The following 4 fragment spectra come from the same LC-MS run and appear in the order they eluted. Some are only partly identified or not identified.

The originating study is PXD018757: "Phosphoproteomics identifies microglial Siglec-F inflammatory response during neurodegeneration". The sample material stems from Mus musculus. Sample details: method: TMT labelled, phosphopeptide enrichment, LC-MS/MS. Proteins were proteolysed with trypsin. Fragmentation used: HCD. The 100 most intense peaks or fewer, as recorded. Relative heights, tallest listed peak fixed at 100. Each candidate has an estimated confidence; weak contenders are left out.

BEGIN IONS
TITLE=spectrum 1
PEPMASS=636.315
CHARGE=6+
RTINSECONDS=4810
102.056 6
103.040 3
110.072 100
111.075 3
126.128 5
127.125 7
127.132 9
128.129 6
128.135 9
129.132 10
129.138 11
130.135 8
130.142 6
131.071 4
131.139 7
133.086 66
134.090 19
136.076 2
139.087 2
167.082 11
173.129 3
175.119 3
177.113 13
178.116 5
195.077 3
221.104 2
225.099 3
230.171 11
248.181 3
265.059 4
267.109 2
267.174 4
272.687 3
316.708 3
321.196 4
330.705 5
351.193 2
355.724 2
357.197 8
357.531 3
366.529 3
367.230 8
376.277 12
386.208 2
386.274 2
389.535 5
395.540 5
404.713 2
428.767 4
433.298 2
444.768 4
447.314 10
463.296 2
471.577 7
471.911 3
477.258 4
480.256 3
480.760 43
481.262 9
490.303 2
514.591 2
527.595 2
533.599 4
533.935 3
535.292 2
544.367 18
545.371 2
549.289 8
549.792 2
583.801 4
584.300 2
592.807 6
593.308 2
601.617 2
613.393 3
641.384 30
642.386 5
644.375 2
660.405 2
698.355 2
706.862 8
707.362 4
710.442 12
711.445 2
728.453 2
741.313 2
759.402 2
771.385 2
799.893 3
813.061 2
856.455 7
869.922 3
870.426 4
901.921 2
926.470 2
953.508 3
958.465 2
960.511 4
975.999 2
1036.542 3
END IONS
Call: (tmt)-RPFTNDHSLDEGM(ox)GLVHSNTATEHIPS(ph)PAK(tmt)
Probability correct: 0.95
Calculated monoisotopic mass: 3811.8395 Da; Bonds covered: 13 of 29
Marked peaks:
* 102.056 = imm E
* 110.072 = imm H
* 111.075 = imm H iso1
* 126.128 = tag reporter
* 127.125 = tag reporter
* 127.132 = tag reporter
* 128.129 = tag reporter
* 128.135 = tag reporter
* 129.132 = tag reporter
* 129.138 = tag reporter
* 130.135 = tag reporter
* 130.142 = tag reporter
* 131.139 = tag reporter
* 225.099 = int HS
* 230.171 = tag ion
* 265.059 = int PS(ph)
* 267.109 = int EH
* 272.687 = y3++
* 355.724 = y5-H3PO4++
* 366.529 = b7+++
* 376.277 = y1+
* 386.274 = b1+
* 395.540 = b8+++
* 404.713 = y5++
* 447.314 = y2+
* 471.577 = b10+++
* 471.911 = b10+++ iso1
* 480.760 = b6++
* 481.262 = b6++ iso1
* 514.591 = b11+++
* 533.599 = b12+++
* 533.935 = b12+++ iso1
* 544.367 = y3+
* 545.371 = y3+ iso1
* 549.289 = b7++
* 549.792 = b7++ iso1
* 583.801 = b8-H2O++
* 584.300 = b8-H2O++ iso1
* 592.807 = b8++
* 593.308 = b8++ iso1
* 601.617 = b14+++
* 613.393 = y4-H3PO4+
* 698.355 = b10-NH3++
* 706.862 = b10++
* 707.362 = b10++ iso1
* 710.442 = y5-H3PO4+
* 711.445 = y5-H3PO4+ iso1
* 771.385 = b11++
* 799.893 = b12++
* 901.921 = b14++
* 958.465 = b15++
* 960.511 = b6+

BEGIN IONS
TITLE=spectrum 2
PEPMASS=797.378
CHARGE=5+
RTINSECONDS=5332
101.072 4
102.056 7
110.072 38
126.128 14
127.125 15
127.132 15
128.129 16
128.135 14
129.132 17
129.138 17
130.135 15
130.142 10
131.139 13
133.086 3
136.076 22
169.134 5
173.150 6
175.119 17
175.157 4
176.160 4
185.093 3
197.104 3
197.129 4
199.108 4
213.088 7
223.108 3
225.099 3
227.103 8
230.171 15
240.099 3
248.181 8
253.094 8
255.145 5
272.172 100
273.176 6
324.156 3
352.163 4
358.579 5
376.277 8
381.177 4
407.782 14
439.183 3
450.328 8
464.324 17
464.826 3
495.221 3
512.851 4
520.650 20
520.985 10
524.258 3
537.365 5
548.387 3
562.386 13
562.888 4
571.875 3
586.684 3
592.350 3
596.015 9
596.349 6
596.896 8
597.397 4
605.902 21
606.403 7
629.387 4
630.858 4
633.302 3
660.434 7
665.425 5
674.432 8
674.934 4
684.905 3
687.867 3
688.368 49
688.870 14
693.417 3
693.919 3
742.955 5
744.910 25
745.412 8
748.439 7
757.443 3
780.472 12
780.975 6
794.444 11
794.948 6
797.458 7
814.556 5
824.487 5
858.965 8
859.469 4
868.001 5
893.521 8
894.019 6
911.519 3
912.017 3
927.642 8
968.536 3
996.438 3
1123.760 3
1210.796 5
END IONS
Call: (tmt)-K(tmt)VQIPVSHPDPEPVSDNEDDSY(ph)DEEVHDPR
Probability correct: 0.75
Could also be: (tmt)-K(tmt)VQIPVSHPDPEPVS(ph)DNEDDSYDEEVHDPR, 0.10
The peaks do not settle the modification site.
Marked peaks, taking the likeliest candidate:
* 101.072 = imm Q
* 102.056 = imm E
* 110.072 = imm H
* 126.128 = tag reporter
* 127.125 = tag reporter
* 127.132 = tag reporter
* 128.129 = tag reporter
* 128.135 = tag reporter
* 129.132 = tag reporter
* 129.138 = tag reporter
* 130.135 = tag reporter
* 130.142 = tag reporter
* 131.139 = tag reporter
* 136.076 = imm Y
* 169.134 = int PV-CO
* 175.119 = y1+
* 185.093 = int PD-CO
* 197.104 = int SH-CO
* 197.129 = int PV
* 199.108 = int PE-CO
* 213.088 = int PD
* 225.099 = int SH
* 227.103 = int PE
* 230.171 = tag ion
* 253.094 = int HD
* 255.145 = y2-NH3+
* 272.172 = y2+
* 273.176 = y2+ iso1
* 324.156 = int PEP
* 352.163 = int VHD
* 407.782 = b3++
* 439.183 = int PDPE
* 464.324 = b4++
* 464.826 = b4++ iso1
* 495.221 = int EEVH
* 512.851 = b5++
* 520.650 = b10+++
* 520.985 = b10+++ iso1
* 524.258 = y4+
* 562.386 = b6++
* 562.888 = b6++ iso1
* 596.015 = b12+++
* 596.349 = b12+++ iso1
* 596.896 = b7-H2O++
* 597.397 = b7-H2O++ iso1
* 605.902 = b7++
* 606.403 = b7++ iso1
* 633.302 = int PVSHPD
* 665.425 = b8-H2O++
* 674.432 = b8++
* 674.934 = b8++ iso1
* 780.472 = b10++
* 780.975 = b10++ iso1
* 814.556 = b3+
* 893.521 = b12++
* 894.019 = b12++ iso1
* 927.642 = b4+
* 996.438 = y8+
* 1123.760 = b6+
* 1210.796 = b7+

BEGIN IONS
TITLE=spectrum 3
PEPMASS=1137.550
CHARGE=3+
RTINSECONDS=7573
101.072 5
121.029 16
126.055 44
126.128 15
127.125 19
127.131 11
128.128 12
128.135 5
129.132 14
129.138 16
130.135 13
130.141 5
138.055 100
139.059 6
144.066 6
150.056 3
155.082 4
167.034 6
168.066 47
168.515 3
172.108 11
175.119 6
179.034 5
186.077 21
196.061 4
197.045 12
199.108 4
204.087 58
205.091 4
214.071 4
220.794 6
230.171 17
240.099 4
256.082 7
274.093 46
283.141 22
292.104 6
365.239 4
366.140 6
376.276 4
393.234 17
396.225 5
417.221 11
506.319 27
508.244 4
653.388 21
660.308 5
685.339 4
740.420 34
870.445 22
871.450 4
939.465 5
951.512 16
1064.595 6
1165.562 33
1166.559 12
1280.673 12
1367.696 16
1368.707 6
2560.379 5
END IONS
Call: (tmt)-YIFSPGGLSESPGQLEQQPES(ph)PLNENQR
Probability correct: 0.99
Calculated monoisotopic mass: 3409.6030 Da; Bonds covered: 12 of 27
Marked peaks:
* 101.072 = imm Q
* 126.128 = tag reporter
* 127.125 = tag reporter
* 127.131 = tag reporter
* 128.128 = tag reporter
* 128.135 = tag reporter
* 129.132 = tag reporter
* 129.138 = tag reporter
* 130.135 = tag reporter
* 130.141 = tag reporter
* 175.119 = y1+
* 230.171 = tag ion
* 283.141 = int PGQ
* 365.239 = a1+
* 393.234 = b1+
* 396.225 = int PGQL
* 417.221 = y3+
* 506.319 = b2+
* 653.388 = b3+
* 660.308 = y5+
* 740.420 = b4+
* 870.445 = y7+
* 871.450 = y7+ iso1
* 939.465 = y8-H3PO4+
* 951.512 = b7+
* 1064.595 = b8+
* 1165.562 = y10-H3PO4+
* 1166.559 = y10-H3PO4+ iso1
* 1280.673 = b10+
* 1367.696 = b11+
* 1368.707 = b11+ iso1

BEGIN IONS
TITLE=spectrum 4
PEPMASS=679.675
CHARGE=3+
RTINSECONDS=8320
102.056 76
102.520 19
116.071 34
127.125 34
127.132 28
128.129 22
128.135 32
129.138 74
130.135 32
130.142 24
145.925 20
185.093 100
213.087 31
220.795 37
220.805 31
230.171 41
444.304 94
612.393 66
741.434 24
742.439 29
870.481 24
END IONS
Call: (tmt)-LTPAEEESNSLQLLS(ph)P
Probability correct: 0.80
Could also be: (tmt)-LTPAEEES(ph)NSLQLLSP, 0.05; (tmt)-LTPAEEESNS(ph)LQLLSP, 0.05
The peaks do not settle the modification site.
Marked peaks, taking the likeliest candidate:
* 102.056 = imm E
* 116.071 = y1+
* 127.125 = tag reporter
* 127.132 = tag reporter
* 128.129 = tag reporter
* 128.135 = tag reporter
* 129.138 = tag reporter
* 130.135 = tag reporter
* 130.142 = tag reporter
* 185.093 = y2-H3PO4+
* 230.171 = tag ion
* 444.304 = b2+
* 612.393 = b4+
* 741.434 = b5+
* 870.481 = b6+